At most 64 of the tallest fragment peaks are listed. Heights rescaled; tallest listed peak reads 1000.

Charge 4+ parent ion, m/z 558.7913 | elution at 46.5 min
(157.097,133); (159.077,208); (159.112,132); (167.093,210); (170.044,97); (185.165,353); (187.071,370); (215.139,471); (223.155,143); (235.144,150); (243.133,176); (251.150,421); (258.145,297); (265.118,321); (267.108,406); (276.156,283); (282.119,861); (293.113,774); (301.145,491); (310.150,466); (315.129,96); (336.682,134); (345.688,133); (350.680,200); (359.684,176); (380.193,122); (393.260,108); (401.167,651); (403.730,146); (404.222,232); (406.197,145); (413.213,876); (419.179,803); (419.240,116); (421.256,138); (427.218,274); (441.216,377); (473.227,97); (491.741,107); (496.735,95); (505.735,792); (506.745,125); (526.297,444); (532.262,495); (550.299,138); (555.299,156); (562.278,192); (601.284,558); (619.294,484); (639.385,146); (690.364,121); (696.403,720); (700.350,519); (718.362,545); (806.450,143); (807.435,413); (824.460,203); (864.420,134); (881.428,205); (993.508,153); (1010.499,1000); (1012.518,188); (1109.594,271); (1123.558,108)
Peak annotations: VG internal at 157.10; GE-CO internal at 159.08; GE internal at 187.07; EI-CO internal at 215.14; HI-CO internal at 223.16; EI internal at 243.13; HI internal at 251.15; y_2-H2O at 258.15; YE-CO internal at 265.12; HE internal at 267.11; y_2 at 276.16; b_2 at 282.12; YE internal at 293.11; b_5-H2O^2 at 301.15; b_5^2 at 310.15; GEQ internal at 315.13; b_6-H2O^2 at 350.68; b_6^2 at 359.68; LHE internal at 380.19; b_3-H2O at 401.17; y_7-H2O^2 at 403.73; y_7-NH3^2 at 404.22; YEI internal at 406.20; y_3 at 413.21; b_3 at 419.18; GLLH internal at 421.26; b_11^3 at 427.22; b_7^2 at 441.22; b_8-H2O^2 at 496.74; b_8^2 at 505.74; y_4 at 526.30; b_4 at 532.26; y_10^2 at 555.30; b_9^2 at 562.28; b_5-H2O at 601.28; b_5 at 619.29; y_5 at 639.39; a_6 at 690.36; y_6 at 696.40; b_6-H2O at 700.35; b_6 at 718.36; y_7-H2O at 806.45; y_14^2 at 807.44; y_7 at 824.46; b_7 at 881.43; y_9-NH3 at 993.51; y_10 at 1109.59; b_9 at 1123.56
Top hit: (+57.02)-SHHISVYEIVGEQGLLHEK (low, 60%); alternatively SH(+57.02)HISVYEIVGEQGLLHEK (very low, 10%)
The peaks do not settle the modification site.
Measured neutral mass: 2231.136 Da

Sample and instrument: The sample is from Escherichia coli. Peptides were produced with trypsin as the protease. Spectra were recorded on Q Exactive using HCD fragmentation.